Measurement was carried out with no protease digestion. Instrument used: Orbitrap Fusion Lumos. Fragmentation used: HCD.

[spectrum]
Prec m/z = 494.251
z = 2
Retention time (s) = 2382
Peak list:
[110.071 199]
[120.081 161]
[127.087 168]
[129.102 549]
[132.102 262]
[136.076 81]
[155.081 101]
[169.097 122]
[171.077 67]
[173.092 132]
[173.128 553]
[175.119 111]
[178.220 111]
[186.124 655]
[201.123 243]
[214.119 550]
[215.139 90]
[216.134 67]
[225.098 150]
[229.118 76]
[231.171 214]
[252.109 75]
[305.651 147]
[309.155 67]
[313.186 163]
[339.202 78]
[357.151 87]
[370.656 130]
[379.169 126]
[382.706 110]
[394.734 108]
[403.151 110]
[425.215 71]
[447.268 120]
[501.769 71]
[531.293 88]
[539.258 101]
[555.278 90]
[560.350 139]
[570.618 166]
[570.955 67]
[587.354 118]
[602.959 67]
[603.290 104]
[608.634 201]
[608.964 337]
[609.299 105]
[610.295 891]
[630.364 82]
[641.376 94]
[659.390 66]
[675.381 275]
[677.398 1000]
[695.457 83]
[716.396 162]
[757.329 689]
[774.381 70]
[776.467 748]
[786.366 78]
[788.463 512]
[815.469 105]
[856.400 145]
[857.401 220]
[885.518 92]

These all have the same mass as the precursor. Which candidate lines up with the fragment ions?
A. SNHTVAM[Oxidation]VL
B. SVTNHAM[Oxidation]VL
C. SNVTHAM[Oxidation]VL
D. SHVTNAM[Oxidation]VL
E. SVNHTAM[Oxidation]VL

SHVTNAM[Oxidation]VL, option D. Matched b and y ion counts: 8 for A, 8 for B, 8 for C, 10 for D and 8 for E.

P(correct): 0.99
Fragment matches: y1 +L (132.102) | y2 +V (231.171) | b2 +SH (225.098) | b4 +VT (425.215) | b5 +N (539.258) | b6 +A (610.295) | b6++ (305.651) | b7 +M[Oxidation] (757.329) | b7++ (379.169) | b8 +V (856.400) | b7-NH3++ (370.656) | H immonium (110.071)